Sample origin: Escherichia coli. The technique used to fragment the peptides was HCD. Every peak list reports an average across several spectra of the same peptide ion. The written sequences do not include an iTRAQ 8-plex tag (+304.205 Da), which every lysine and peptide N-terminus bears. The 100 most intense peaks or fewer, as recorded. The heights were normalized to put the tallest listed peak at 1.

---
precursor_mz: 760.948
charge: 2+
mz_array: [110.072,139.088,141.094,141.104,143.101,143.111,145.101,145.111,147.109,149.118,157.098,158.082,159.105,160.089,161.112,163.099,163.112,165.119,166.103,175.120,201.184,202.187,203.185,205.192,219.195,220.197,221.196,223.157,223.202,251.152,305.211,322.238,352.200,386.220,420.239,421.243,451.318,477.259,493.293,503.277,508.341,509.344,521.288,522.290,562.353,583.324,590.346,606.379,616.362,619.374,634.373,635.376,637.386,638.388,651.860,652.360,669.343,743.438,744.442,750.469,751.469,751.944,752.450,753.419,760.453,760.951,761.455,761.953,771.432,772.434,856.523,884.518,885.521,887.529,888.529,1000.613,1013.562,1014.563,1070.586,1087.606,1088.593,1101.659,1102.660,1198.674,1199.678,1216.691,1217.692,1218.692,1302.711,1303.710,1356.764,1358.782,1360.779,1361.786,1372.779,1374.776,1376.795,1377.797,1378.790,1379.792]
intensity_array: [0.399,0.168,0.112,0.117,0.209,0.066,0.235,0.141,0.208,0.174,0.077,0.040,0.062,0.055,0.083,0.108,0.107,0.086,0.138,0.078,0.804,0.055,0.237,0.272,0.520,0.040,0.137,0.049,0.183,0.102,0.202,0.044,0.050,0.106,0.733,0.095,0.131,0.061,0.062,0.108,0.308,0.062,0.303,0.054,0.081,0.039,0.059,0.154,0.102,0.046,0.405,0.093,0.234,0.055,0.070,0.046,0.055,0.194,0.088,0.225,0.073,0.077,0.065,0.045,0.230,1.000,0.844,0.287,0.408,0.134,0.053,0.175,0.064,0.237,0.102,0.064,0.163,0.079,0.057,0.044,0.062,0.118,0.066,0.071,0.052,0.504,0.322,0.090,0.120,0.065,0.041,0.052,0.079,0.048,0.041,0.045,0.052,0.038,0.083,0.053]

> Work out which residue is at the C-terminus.
Lysine [K].

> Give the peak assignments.
451.318 y1+ +K, 508.341 y2+ +G, 637.386 y3+ +E, 750.469 y4+ +L, 887.529 y5+ +H, 1000.613 y6+ +L, 1101.659 y7+ +T, 420.239 b1+ +D, 521.288 b2+ +T, 634.373 b3+ +L, 771.432 b4+ +H, 386.220 b4++, 884.518 b5+ +L, 1013.562 b6+ +E, 1070.586 b7+ +G, 619.374 y3-H2O+, 503.277 b2-H2O+, 616.362 b3-H2O+, 753.419 b4-H2O+, 493.293 a2+, 606.379 a3+, 743.438 a4+, 856.523 a5+, 751.944 parent-H2O++, 760.951 parent++, 352.200 int TLH, 110.072 imm(H), 305.211 intact tag, 421.243 b1+ iso1, 509.344 y2+ iso1, 522.290 b2+ iso1, 635.376 b3+ iso1, 638.388 y3+ iso1, 744.442 a4+ iso1, 751.469 y4+ iso1, 752.450 parent-H2O++ iso1, 761.455 parent++ iso1, 761.953 parent++ iso2, 772.434 b4+ iso1, 885.521 b5+ iso1, 888.529 y5+ iso1, 1014.563 b6+ iso1, 1102.660 y7+ iso1

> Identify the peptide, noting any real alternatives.
DTLHLEGK
Match probability: 0.99

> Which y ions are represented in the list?
y1, y2, y3, y4, y5, y6 and y7.

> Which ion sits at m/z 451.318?
The signal at m/z 451.318 corresponds to y1+, namely the last residue (K), charge 1+.